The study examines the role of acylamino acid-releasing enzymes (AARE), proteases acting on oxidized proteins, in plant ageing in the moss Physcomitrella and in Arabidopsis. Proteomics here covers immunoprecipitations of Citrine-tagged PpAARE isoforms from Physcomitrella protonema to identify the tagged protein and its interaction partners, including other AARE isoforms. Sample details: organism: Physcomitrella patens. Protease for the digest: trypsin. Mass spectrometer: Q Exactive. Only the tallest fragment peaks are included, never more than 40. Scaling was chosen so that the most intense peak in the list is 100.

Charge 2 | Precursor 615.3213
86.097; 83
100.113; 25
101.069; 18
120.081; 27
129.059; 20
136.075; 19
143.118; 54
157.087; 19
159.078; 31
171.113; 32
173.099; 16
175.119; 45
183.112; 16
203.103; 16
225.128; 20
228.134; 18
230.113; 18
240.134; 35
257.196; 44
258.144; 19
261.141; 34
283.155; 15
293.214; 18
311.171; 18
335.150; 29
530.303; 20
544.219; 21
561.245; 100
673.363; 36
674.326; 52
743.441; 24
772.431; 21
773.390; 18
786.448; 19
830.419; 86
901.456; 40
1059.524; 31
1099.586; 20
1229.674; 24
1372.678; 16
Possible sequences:
* AVSAAGVIPEC(+57.02)R	firm, 99%
Error: +3.8 ppm
Matched intensity: 60%
Backbone bonds with an ion: 9 of 11
Protein match: Plastid ribosomal protein S21 (LOC112276899, A9RNE5)
Location: 106-117
Observed mass: 1228.628 Da
Peaks accounted for:
86.097 → imm(L/I)
143.118 → a2+
159.078 → internal SA
171.113 → b2+
175.119 → y1+
228.134 → internal AGV
230.113 → internal SAA
240.134 → b3-H2O+
258.144 → b3+
311.171 → b4-H2O+
335.150 → y2+
544.219 → y4-NH3+
561.245 → y4+
674.326 → y5+
773.390 → y6+
830.419 → y7+
901.456 → y8+
1059.524 → y10+